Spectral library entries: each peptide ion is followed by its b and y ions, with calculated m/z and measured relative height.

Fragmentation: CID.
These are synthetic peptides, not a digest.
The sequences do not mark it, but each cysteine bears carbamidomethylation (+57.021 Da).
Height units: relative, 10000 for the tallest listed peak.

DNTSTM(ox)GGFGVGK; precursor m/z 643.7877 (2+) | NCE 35
1083.44:10000 <b(11)>
956.45:9585 <y(10)>
529.25:8013 <y(11)++>
621.34:7705 <y(7)>
869.42:7017 <y(9)>
204.13:5747 <y(2)>
768.37:4963 <y(8)>
360.22:4866 <y(4)>
1057.50:4065 <y(11)>
331.12:2871 <b(3)>
230.08:2114 <b(2)>
507.29:1935 <y(5)>
927.35:1902 <b(9)>
303.20:1710 <y(3)>
564.31:1672 <y(6)>
586.27:1322 <y(12)++>
666.24:1237 <b(6)>
1140.46:1085 <b(12)>
984.37:936 <b(10)>
418.16:670 <b(4)>
519.20:450 <b(5)>
435.21:443 <y(9)++>
780.28:432 <b(8)>
723.26:384 <b(7)>
478.73:301 <y(10)++>
384.69:63 <y(8)++>

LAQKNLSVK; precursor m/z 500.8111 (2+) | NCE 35
444.27:10000 <y(8)++>
688.44:6636 <y(6)>
560.34:5571 <y(5)>
816.49:4407 <y(7)>
408.75:4272 <y(7)++>
854.51:3616 <b(8)>
333.21:1716 <y(3)>
755.44:1400 <b(7)>
668.41:1300 <b(6)>
185.13:1247 <b(2)>
313.19:1061 <b(3)>
446.30:765 <y(4)>
246.18:754 <y(2)>
887.53:701 <y(8)>
147.11:655 <y(1)>
555.32:634 <b(5)>
441.28:419 <b(4)>
427.76:249 <b(8)++>
344.72:81 <y(6)++>
378.22:36 <b(7)++>
278.17:18 <b(5)++>

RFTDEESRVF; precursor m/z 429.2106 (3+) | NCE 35
560.77:10000 <b(9)++>
508.29:6074 <y(4)>
389.67:4119 <b(6)++>
520.25:2627 <b(4)>
166.09:2544 <y(1)>
649.29:2031 <b(5)>
637.33:1632 <y(5)>
325.15:1544 <b(5)++>
511.24:1458 <b(8)++>
421.26:1396 <y(3)>
319.17:1240 <y(5)++>
383.69:1091 <y(6)++>
405.22:827 <b(3)>
265.15:432 <y(2)>
304.18:428 <b(2)>
211.13:218 <y(3)++>
565.26:202 <y(9)++>
254.65:134 <y(4)++>
766.37:65 <y(6)>
441.20:34 <y(7)++>
203.12:23 <b(3)++>
433.19:15 <b(7)++>

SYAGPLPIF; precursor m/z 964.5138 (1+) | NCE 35
799.43:10000 <b(8)>
714.42:6885 <y(7)>
643.38:5171 <y(6)>
376.22:5034 <y(3)>
589.30:3450 <b(6)>
586.36:1538 <y(5)>
686.35:467 <b(7)>
489.31:254 <y(4)>
476.21:114 <b(5)>
877.48:92 <y(8)>
379.16:36 <b(4)>
279.17:17 <y(2)>
322.14:4 <b(3)>

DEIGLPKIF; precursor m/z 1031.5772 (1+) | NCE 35
866.50:10000 <b(8)>
504.32:8057 <y(4)>
787.51:1995 <y(7)>
916.55:1692 <y(8)>
674.42:983 <y(6)>
528.27:719 <b(5)>
753.41:688 <b(7)>
415.18:436 <b(4)>
617.40:426 <y(5)>
625.32:170 <b(6)>
358.16:73 <b(3)>
407.27:70 <y(3)>

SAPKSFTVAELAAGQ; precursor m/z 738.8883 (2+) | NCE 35
659.85:10000 <y(13)++>
1202.64:3474 <b(12)>
818.44:2842 <b(8)>
1273.68:2791 <b(13)>
601.82:2756 <b(12)++>
1131.60:2517 <b(11)>
1018.52:2271 <b(10)>
566.31:2053 <b(11)++>
1330.70:1913 <b(14)>
588.30:1489 <y(6)>
637.34:1482 <b(13)++>
889.48:1420 <b(9)>
665.85:1239 <b(14)++>
459.26:1046 <y(5)>
275.14:912 <y(3)>
346.17:869 <y(4)>
509.76:715 <b(10)++>
859.45:541 <y(9)>
618.32:531 <b(6)>
758.40:397 <y(8)>
719.37:381 <b(7)>
1093.55:201 <y(11)>
695.37:170 <y(14)++>
1006.52:141 <y(10)>
1318.70:130 <y(13)>
471.26:124 <b(5)>
384.22:92 <b(4)>
256.13:57 <b(3)>
611.33:47 <y(12)++>
445.24:44 <b(9)++>
1221.65:34 <y(12)>
360.19:18 <b(7)++>

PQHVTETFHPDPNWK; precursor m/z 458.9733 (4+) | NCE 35
378.69:10000 <y(6)++>
430.54:5190 <b(11)+++>
544.29:4468 <y(4)>
686.32:3879 <y(11)++>
635.80:3577 <y(10)++>
539.26:2983 <b(9)++>
359.84:2712 <b(9)+++>
363.18:2017 <b(3)>
587.79:1454 <b(10)++>
571.27:1403 <y(9)++>
756.37:1229 <y(6)>
282.15:1219 <b(5)++>
750.85:961 <b(13)++>
659.31:941 <y(5)>
397.20:839 <b(7)++>
520.75:800 <y(8)++>
562.93:714 <b(14)+++>
563.29:714 <b(5)>
346.67:692 <b(6)++>
381.19:688 <y(9)+++>
392.19:616 <b(10)+++>
226.12:577 <b(2)>
940.45:576 <b(8)>
231.63:515 <b(4)++>
645.30:487 <b(11)++>
579.28:455 <y(14)+++>
692.34:437 <b(6)>
330.16:434 <y(5)++>
500.90:434 <b(13)+++>
333.19:387 <y(2)>
490.91:331 <y(12)+++>
347.50:269 <y(8)+++>
147.11:265 <y(1)>
693.83:213 <b(12)++>
462.89:203 <b(12)+++>
182.09:180 <b(3)++>
793.38:177 <b(7)>
167.10:126 <y(2)++>
470.73:118 <b(8)++>
462.25:102 <b(4)>
893.43:86 <y(7)>
804.38:71 <y(13)++>
224.12:25 <y(3)++>